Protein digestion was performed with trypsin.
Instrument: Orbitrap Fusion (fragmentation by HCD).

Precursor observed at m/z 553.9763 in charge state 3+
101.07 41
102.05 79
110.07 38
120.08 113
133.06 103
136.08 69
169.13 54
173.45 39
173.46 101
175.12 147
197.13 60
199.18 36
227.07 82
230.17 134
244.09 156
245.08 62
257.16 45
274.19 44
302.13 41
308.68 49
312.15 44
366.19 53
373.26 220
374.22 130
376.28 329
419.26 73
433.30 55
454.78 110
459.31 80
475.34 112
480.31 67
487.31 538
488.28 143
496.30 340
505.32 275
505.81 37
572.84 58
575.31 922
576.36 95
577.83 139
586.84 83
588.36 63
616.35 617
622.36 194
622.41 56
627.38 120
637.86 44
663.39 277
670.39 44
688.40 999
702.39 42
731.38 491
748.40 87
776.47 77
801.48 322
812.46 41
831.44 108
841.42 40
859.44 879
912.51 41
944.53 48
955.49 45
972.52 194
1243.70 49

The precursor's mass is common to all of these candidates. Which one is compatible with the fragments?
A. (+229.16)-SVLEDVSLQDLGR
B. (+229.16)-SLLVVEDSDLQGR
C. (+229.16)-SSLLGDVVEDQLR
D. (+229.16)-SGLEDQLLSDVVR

Best fit: D

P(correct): 0.99
Ion assignments: imm(Q) = 101.07, imm(E) = 102.05, y(1) = 175.12, ED-H2O internal = 227.07, intact tag = 230.17, DQ internal = 244.09, ED internal = 245.08, y(2)-NH3 = 257.16, y(2) = 274.19, SDV internal = 302.13, y(3) = 373.26, b(2) = 374.22, a(3) = 459.31, b(3) = 487.31, y(4) = 488.28, y(5) = 575.31, a(4) = 588.36, b(4) = 616.35, y(6)-H2O = 670.39, y(6) = 688.40, b(5) = 731.38, y(7) = 801.48, a(6) = 831.44, b(6)-H2O = 841.42, b(6) = 859.44, y(8)-NH3 = 912.51, a(7) = 944.53, b(7)-NH3 = 955.49, b(7) = 972.52
Likely interfering peptide: (+229.16)-IHFPLATYAPVISAEK(+229.16) (4+, m/z 554.58): y(1) = 376.28, b(2) = 480.31, y(2) = 505.32, y(3) = 576.36, b(3) = 627.38, y(4) = 663.39, y(5) = 776.47, b(9) = 1243.70